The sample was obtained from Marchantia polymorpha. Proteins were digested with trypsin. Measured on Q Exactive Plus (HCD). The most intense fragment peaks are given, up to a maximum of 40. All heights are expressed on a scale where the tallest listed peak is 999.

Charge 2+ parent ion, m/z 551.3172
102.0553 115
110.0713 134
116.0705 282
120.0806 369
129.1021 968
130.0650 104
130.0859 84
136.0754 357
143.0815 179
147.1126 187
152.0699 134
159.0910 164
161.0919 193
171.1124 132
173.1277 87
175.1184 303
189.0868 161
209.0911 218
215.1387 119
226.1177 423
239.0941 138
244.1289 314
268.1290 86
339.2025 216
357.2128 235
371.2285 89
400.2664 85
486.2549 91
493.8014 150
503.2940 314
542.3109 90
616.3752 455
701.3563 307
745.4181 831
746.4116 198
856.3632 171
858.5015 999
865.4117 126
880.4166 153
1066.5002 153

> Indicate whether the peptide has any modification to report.
No, there is none to report.

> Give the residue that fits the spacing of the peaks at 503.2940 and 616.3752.
The distance between the peaks is 113.0812, which fits the residue mass of leucine or isoleucine (L/I), 113.0841.

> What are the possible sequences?
DKLELSLQR
ID confidence: near certain, 99%

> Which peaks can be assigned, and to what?
y7 858.50 | y6 745.42 | y5 616.38 | b2-H2O 226.12 | b2 244.13 | y4 503.29 | y1 175.12 | b3 357.21 | b3-H2O 339.20 | y8^2+ 493.80 | immonium E 102.06 | b4 486.25 | precursor-H2O^2+ 542.31 | int KLE 371.23

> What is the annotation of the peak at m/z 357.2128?
The peak at m/z 357.2128 comes from b3, that is, the first 3 residues (DKL), charge 1+.

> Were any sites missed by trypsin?
1 found, after K2.